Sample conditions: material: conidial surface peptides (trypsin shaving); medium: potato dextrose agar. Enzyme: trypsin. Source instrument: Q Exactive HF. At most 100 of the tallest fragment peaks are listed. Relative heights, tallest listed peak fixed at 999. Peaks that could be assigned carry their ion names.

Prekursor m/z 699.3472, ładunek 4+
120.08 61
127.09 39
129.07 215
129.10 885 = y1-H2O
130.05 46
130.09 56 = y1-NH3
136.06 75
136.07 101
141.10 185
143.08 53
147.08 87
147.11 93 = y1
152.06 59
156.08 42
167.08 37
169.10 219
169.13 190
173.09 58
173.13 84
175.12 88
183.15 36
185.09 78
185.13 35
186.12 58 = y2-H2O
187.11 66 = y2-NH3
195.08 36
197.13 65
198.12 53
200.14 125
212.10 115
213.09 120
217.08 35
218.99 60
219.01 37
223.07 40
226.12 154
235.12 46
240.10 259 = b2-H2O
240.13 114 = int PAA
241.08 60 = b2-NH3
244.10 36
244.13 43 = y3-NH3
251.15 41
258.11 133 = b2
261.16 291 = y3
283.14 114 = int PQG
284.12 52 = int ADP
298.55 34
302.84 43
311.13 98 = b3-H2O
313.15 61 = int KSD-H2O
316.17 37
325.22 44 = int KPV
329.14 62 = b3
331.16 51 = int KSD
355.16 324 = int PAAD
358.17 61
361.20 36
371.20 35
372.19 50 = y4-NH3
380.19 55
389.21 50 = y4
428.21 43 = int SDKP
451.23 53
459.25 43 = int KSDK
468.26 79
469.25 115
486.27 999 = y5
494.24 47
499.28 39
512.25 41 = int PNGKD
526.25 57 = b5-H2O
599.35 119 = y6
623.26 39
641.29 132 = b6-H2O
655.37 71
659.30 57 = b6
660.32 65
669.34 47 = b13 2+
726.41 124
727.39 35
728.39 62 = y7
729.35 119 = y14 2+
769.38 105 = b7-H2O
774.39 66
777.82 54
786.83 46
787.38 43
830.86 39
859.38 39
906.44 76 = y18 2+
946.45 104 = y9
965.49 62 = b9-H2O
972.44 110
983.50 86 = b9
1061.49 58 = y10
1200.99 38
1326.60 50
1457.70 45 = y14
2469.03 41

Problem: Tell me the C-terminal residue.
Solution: That is lysine (K).

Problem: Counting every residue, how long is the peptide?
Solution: Residue count: 27.

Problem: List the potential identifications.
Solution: EQAKSDKPVPAADPNGKDSMEIPQGGK
Confidence in the match: almost certain
Other contenders: none

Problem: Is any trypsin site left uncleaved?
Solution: The number of missed sites is 2: after K4 and K17.

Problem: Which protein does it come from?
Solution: Probable RNA-binding protein sce3 (ALT_3464, A0AAN4T9I1, Aspergillus lentulus), residues 397 to 423.

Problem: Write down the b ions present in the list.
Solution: b2, b3, b6, b9 and b13.

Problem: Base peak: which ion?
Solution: The ion at m/z 486.27 is y5, corresponding to the last 5 residues (PQGGK), charge 1+.